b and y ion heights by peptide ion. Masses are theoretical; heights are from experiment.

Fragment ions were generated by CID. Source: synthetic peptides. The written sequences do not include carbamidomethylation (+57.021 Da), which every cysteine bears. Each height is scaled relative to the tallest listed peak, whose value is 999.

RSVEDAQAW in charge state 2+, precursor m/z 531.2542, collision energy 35
205.097 430 y1
276.134 320 y2
329.661 20 b6²⁺
343.209 20 b3
393.691 70 b7²⁺
404.193 40 y3
429.209 270 b8²⁺
472.251 40 b4
475.230 30 y4
587.278 40 b5
590.257 20 y5
658.315 80 b6
719.299 10 y6
786.374 480 b7
857.411 999 b8

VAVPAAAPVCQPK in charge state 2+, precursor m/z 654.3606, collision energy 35
270.181 20 b3
509.308 30 b6
519.774 999 y10²⁺
569.308 80 y11²⁺
580.345 70 b7
728.376 110 y6
799.413 50 y7
870.450 20 y8
1038.540 110 y10

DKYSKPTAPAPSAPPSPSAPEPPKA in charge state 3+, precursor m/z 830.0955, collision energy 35
315.203 20 y3
407.193 20 b3
412.255 200 y4
447.240 20 y9²⁺
494.225 30 b4
530.277 20 b10²⁺
539.282 20 y11²⁺
578.803 40 b11²⁺
587.809 999 y12²⁺
622.320 100 b5
623.327 80 y13²⁺
638.351 70 y6
657.838 430 b13²⁺
706.364 120 b14²⁺
709.388 10 y7
715.370 350 y15²⁺
719.372 10 b6
798.407 80 b16²⁺
799.415 110 y17²⁺
890.449 20 b18²⁺
891.457 100 b8
893.473 100 y9
925.968 110 b19²⁺
933.983 100 y20²⁺
980.505 40 y10
988.510 20 b9
998.031 10 y21²⁺
1039.016 270 b21²⁺
1041.547 60 y22²⁺
1059.547 240 b10
1077.557 210 y11
1087.542 20 b22²⁺
1123.079 110 y23²⁺
1156.600 10 b11
1174.610 739 y12
1187.126 10 y24²⁺
1243.632 20 b12
1245.647 30 y13
1314.669 500 b13
1332.679 10 y14
1429.732 30 y15

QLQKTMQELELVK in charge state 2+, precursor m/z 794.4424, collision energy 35
359.265 285 y3
488.308 285 y4
601.392 285 y5
609.842 285 y10²⁺
615.313 285 b10²⁺
671.855 571 b11²⁺
673.871 428 y11²⁺
721.390 571 b12²⁺
730.392 571 b6
858.450 285 b7
989.534 428 y8
1090.581 999 y9
1218.676 428 y10
1229.620 285 b10
1342.703 285 b11
1346.735 143 y11
1441.772 428 b12

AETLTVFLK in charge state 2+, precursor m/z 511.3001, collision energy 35
147.113 20 y1
201.087 340 b2
260.197 50 y2
302.135 150 b3
407.265 130 y3
411.260 130 y7²⁺
415.219 90 b4
475.781 40 y8²⁺
506.334 50 y4
607.381 340 y5
615.335 50 b6
720.465 220 y6
762.403 30 b7
821.513 999 y7
875.487 70 b8

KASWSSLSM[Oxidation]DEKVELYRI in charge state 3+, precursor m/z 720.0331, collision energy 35
288.203 53 y2
396.734 18 y6²⁺
424.219 18 b8²⁺
451.266 105 y3
460.782 88 y7²⁺
473.251 70 b4
525.303 298 y8²⁺
555.250 53 b10²⁺
560.283 53 b5
564.350 210 y4
582.817 105 y9²⁺
619.772 88 b11²⁺
647.315 123 b6
656.334 193 y10²⁺
683.819 140 b12²⁺
693.393 999 y5
699.850 315 y11²⁺
733.353 88 b13²⁺
756.392 53 y12²⁺
760.399 88 b7
792.461 438 y6
797.875 35 b14²⁺
799.908 105 y13²⁺
843.424 350 y14²⁺
847.431 70 b8
854.417 53 b15²⁺
920.556 105 y7
935.948 53 b16²⁺
936.464 245 y15²⁺
979.980 736 y16²⁺
994.466 53 b9
1013.999 70 b17²⁺
1015.499 771 y17²⁺
1049.599 35 y8
1109.493 245 b10
1164.626 35 y9
1238.536 88 b11
1366.631 18 b12

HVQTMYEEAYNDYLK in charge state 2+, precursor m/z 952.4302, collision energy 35
365.193 70 b3
423.260 210 y3
445.197 20 b7²⁺
466.241 70 b4
508.240 10 y8²⁺
509.719 20 b8²⁺
538.287 70 y4
545.237 60 b9²⁺
597.281 240 b5
626.769 60 b10²⁺
652.330 220 y5
654.293 10 y10²⁺
683.790 30 b11²⁺
719.813 30 y11²⁺
741.304 100 b12²⁺
760.345 270 b6
770.337 20 y12²⁺
815.393 360 y6
822.835 70 b13²⁺
834.367 40 y13²⁺
879.377 100 b14²⁺
883.901 70 y14²⁺
886.430 470 y7
889.387 420 b7
1015.473 360 y8
1018.430 310 b8
1089.467 400 b9
1144.516 460 y9
1252.530 240 b10
1307.579 919 y10
1366.573 80 b11
1438.620 360 y11
1481.600 340 b12
1539.667 500 y12
1644.663 140 b13
1667.726 999 y13
1757.748 130 b14
1766.794 110 y14

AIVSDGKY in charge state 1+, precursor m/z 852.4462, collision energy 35
284.197 250 b3
310.176 170 y2
367.198 549 y3
371.229 40 b4
482.225 320 y4
486.256 340 b5
543.277 340 b6
569.257 989 y5
668.325 929 y6
671.372 999 b7
781.409 110 y7

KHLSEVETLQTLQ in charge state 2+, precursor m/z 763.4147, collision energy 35
260.160 40 y2
361.208 40 y3
379.245 30 b3
466.277 10 b4
489.267 60 y4
519.285 10 b9²⁺
583.314 60 b10²⁺
595.320 50 b5
602.351 40 y5
633.838 270 b11²⁺
690.380 999 b12²⁺
694.388 130 b6
699.367 30 y12²⁺
703.398 40 y6
823.431 120 b7
832.441 40 y7
924.479 70 b8
931.509 30 y8
1037.563 200 b9
1147.584 20 y10
1165.621 180 b10
1260.668 10 y11
1266.669 90 b11
1379.753 100 b12

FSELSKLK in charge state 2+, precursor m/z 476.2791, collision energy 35
147.113 40 y1
235.108 300 b2
260.197 130 y2
346.684 60 b6²⁺
359.229 80 y6²⁺
364.150 140 b3
388.292 90 y3
402.745 390 y7²⁺
564.266 40 b5
588.408 599 y5
692.361 60 b6
717.451 999 y6
804.483 390 y7
805.445 340 b7

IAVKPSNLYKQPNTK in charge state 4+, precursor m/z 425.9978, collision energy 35
185.128 90 b2
331.191 10 y8³⁺
358.208 10 y6²⁺
412.292 20 b4
439.740 80 y7²⁺
459.256 30 y4
473.265 80 y12³⁺
496.282 40 y8²⁺
506.288 999 y13³⁺
529.967 829 y14³⁺
587.315 10 y5
645.346 360 y11²⁺
709.394 10 y12²⁺
710.420 20 b7